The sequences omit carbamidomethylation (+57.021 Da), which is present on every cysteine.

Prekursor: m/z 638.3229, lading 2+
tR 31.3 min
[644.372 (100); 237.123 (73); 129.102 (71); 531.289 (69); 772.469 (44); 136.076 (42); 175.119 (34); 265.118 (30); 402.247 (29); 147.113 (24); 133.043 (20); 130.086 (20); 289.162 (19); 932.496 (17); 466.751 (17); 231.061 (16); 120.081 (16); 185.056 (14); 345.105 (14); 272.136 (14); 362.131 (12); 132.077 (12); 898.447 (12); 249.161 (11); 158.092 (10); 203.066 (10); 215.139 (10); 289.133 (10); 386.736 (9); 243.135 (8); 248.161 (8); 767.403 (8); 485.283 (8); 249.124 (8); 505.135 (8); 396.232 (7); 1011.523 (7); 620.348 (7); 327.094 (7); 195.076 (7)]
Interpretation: TYIMNTYNKK
Conf.: high
Chemical formula: C57H90N14O17S
Precursor error: -1.3 ppm
Cleavages seen: 4 of 9
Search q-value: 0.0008
Protein match: N-acetyltransferase domain-containing protein (TDE_1481, Q73MM7)
Residues: 146-155
Measured neutral mass: 1274.631 Da
Fragment matches: a2 at 237.123; y1-H2O at 129.102; Y immonium at 136.076; b2 at 265.118; y1 at 147.113; y1-NH3 at 130.086; y7 at 898.447; y6 at 767.403; y8 at 1011.523

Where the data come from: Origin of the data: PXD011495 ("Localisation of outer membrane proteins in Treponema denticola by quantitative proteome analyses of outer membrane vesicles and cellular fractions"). Origin (species): Treponema denticola ATCC 35405. Experimental condition: strain: ATCC 35405. The digesting enzyme was trypsin. Acquisition was done on Q Exactive.